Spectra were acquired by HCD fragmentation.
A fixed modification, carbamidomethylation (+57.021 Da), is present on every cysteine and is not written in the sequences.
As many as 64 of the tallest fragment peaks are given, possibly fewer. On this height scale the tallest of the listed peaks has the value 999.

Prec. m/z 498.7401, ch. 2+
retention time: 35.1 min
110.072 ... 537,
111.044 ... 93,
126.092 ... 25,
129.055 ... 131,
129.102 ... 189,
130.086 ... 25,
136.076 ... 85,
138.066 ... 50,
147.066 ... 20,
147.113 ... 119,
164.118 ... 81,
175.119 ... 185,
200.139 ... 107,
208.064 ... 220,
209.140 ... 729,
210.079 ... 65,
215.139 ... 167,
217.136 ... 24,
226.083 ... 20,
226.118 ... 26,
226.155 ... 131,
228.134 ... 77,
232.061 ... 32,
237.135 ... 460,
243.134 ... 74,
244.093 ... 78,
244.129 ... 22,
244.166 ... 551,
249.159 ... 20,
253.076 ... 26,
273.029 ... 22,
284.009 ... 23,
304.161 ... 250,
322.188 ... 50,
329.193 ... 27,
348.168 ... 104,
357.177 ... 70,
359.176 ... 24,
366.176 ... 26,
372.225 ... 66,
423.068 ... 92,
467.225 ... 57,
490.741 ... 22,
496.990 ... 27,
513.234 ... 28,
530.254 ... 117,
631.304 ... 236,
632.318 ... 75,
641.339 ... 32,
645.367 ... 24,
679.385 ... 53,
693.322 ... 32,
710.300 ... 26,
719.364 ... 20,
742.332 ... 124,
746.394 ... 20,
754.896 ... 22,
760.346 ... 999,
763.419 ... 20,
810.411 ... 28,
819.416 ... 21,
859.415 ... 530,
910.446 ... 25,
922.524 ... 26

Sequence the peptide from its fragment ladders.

The precursor appears at m/z 498.7401 with charge 2+; its neutral mass is 995.466 Da.

From the C-terminus, the y series, with water plus one proton (19.018) as its origin:
y1 175.119: +156.101 = R
y2 304.161: +129.042 = E
y4 530.254: +226.093 = possibly E + P (order not shown)
y5 631.304: +101.050 = T
y6 760.346: +129.042 = E
y7 859.415: +99.069 = V
Last y ion to MH+: 137.06 = H

The b series is read from the N-terminus and starts from a proton (1.007):
b2 237.135: +236.128 = possibly H + V (order not shown)
b3 366.176: +129.041 = E
b4 467.225: +101.049 = T
b6 693.322: +226.097 = possibly E + P (order not shown)
From the final b ion to the full peptide (MH+, water subtracted): 285.14 = possibly E + R, or V + W (order not shown)

What the steps support is HVET[gap 226.097]ER; they leave the rest open.

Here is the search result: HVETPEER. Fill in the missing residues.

226.097 Da is PE, whose residues add up to 226.095.
Its calculated mass is 995.467 Da, and the precursor gives 995.466.

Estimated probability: 99%
Labelled peaks:
mz,ion
110.072,imm H
175.119,y1
209.140,a2
237.135,b2
304.161,y2
348.168,b3-H2O
366.176,b3
467.225,b4
513.234,y4-NH3
530.254,y4
631.304,y5
693.322,b6
742.332,y6-H2O
760.346,y6
859.415,y7